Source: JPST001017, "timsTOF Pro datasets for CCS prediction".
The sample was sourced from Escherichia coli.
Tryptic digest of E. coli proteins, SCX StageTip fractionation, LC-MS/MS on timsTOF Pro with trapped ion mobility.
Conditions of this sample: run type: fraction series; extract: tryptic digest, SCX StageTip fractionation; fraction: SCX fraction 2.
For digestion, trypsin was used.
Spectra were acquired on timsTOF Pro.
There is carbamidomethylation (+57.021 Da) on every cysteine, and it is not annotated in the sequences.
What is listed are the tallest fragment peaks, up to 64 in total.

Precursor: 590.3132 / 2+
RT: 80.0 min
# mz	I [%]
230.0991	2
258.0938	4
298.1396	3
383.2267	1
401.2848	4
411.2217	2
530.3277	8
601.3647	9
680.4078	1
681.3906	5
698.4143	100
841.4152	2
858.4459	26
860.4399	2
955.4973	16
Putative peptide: [-17.0265]-QLPCPAELLR
Confidence: very strong
Could also be: nothing close
Modified residues: cyclisation to pyroglutamate on the N-terminus
Cleavages seen: 6 of 9
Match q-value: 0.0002
Protein match: Tryptophanase (tnaA, Q8XB34)
Protein positions: 410-419
Organism: Escherichia coli
Neutral mass: 1178.612 Da
Fragment matches:
int PAE 298.1396
y3 401.2848
int PAEL 411.2217
y4 530.3277
y5 601.3647
y6-H2O 680.4078
y6-NH3 681.3906
y6 698.4143
y7-NH3 841.4152
y7 858.4459
y8 955.4973